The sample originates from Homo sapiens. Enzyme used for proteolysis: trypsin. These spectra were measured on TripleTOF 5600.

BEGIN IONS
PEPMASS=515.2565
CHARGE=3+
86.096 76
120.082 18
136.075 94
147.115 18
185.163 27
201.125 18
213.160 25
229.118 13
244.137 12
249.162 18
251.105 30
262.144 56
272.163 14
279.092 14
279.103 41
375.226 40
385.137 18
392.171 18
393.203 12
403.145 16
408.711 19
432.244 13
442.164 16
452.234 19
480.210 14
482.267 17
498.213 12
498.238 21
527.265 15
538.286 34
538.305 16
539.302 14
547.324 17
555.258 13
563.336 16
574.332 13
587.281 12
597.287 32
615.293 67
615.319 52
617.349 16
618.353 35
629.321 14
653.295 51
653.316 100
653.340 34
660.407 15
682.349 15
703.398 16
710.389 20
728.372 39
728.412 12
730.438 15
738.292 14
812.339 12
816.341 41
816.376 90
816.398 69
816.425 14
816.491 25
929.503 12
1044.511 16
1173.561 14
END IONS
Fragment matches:
y1 +K 147.115
y2 +D 262.144
y3 +I 375.226
y4 +Y 538.286
y5 +D 653.316
y6 +Y 816.376
y9 2+ +EDL 587.281
b2 +VL 213.160
b6 615.293
b7 +L 728.372
b5-H2O 482.267
b6-H2O 597.287
a2 185.163
int DL-CO 201.125
int DL 229.118
int LGT 272.163
int GTED 403.145
int YDY 442.164
immonium L/I 86.096
immonium Y 136.075
Peptide: VLGTEDLYDYIDK (almost certain)
Mods: none
Monoisotopic mass: 1542.7454 Da
Share of listed intensity explained: 47%
Bond coverage: 9 of 12
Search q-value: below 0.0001
Protein: Casein kinase II subunit alpha (CSNK2A1, P68400)
Residues: 248-260
Observed mass: 1542.748 Da